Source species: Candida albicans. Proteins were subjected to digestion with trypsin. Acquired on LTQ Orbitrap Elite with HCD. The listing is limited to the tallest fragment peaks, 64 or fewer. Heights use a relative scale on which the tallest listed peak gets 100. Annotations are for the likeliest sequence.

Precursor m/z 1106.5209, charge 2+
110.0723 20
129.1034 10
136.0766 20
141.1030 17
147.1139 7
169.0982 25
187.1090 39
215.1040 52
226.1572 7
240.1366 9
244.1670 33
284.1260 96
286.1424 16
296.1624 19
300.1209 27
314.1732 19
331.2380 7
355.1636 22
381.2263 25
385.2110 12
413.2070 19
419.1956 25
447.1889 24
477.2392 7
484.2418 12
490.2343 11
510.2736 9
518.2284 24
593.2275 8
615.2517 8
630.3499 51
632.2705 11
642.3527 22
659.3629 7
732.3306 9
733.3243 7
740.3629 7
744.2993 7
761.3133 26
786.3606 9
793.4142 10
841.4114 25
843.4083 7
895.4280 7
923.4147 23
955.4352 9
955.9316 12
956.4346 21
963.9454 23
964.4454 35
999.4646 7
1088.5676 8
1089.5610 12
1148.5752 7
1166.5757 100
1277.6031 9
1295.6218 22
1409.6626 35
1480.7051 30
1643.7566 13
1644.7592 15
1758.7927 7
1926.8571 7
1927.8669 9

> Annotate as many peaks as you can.
110.0723 → imm H
129.1034 → y1-H2O
136.0766 → imm Y
141.1030 → AP-CO internal
147.1139 → y1
169.0982 → AP internal
187.1090 → a2
215.1040 → b2
226.1572 → y2-H2O
240.1366 → APA internal
244.1670 → y2
284.1260 → PAD internal
286.1424 → b3
355.1636 → APAD internal
381.2263 → y3
447.1889 → PADY internal
510.2736 → y4
518.2284 → PADYA internal
632.2705 → PADYAN internal
732.3306 → b7
740.3629 → y6
841.4114 → y7
955.4352 → y17-NH3++
955.9316 → y17-NH3++ isotope
956.4346 → y8
963.9454 → y17++
964.4454 → y17++ isotope
999.4646 → y18++
1148.5752 → y10-H2O
1166.5757 → y10
1277.6031 → y11-H2O
1295.6218 → y11
1409.6626 → y12
1480.7051 → y13
1643.7566 → y14
1644.7592 → y14 isotope
1758.7927 → y15

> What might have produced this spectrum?
DVAPADYANEPIDTTEEHPK
Certainty: 90%

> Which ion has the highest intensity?
The ion at m/z 1166.5757 is y10, corresponding to the last 10 residues (PIDTTEEHPK), charge 1+.